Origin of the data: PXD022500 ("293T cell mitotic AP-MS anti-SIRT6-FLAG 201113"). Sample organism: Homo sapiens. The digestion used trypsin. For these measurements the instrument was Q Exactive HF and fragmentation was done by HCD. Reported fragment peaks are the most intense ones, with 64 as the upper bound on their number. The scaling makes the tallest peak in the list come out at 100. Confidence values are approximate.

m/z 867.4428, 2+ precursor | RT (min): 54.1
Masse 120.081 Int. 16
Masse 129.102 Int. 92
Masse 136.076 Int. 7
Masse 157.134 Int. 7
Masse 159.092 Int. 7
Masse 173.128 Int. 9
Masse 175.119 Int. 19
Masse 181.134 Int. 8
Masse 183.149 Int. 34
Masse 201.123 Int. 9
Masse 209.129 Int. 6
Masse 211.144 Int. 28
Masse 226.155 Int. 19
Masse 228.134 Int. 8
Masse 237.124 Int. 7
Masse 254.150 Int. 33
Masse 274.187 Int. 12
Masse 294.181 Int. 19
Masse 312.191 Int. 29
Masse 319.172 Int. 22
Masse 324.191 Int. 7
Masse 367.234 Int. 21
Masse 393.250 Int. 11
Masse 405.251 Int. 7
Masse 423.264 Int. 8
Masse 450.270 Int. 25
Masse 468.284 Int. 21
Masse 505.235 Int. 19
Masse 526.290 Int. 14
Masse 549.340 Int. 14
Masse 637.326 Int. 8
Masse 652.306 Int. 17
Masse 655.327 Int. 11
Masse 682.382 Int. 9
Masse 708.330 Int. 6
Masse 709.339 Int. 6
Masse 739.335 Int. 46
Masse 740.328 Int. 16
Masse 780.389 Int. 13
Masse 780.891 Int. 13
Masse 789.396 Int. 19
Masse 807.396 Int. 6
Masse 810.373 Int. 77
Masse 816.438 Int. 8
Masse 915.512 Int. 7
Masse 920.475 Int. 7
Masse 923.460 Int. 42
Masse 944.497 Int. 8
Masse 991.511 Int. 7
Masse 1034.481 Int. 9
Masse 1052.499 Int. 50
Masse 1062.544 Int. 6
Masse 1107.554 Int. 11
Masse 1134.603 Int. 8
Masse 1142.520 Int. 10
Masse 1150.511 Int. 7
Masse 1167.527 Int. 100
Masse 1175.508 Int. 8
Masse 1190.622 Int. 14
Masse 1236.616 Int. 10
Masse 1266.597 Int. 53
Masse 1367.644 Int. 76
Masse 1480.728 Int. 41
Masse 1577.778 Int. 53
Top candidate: [Carbamidomethyl]-VPLTVDEIASFGEGSR
How sure: 0.75
Other possibilities: other (0.25)
Observed mass: 1732.871 Da
Peak assignments: 120.081 = F immonium, 129.102 = a1, 173.128 = int TV-28, 175.119 = y1, 183.149 = int PL-28, 201.123 = int TV, 211.144 = int PL, 226.155 = a2, 254.150 = b2, 294.181 = int PLT-18, 312.191 = int PLT, 319.172 = y3, 367.234 = b3, 450.270 = b4-18, 468.284 = b4, 505.235 = y5, 526.290 = int PLTVD, 549.340 = b5-18, 652.306 = y6, 655.327 = int PLTVDE, 682.382 = b6, 739.335 = y7, 780.389 = y15-18(2+), 780.891 = y15-18(2+) iso1, 789.396 = y15(2+), 810.373 = y8, 923.460 = y9, 1034.481 = y10-18, 1052.499 = y10, 1150.511 = y11-17, 1167.527 = y11, 1266.597 = y12, 1367.644 = y13, 1480.728 = y14, 1577.778 = y15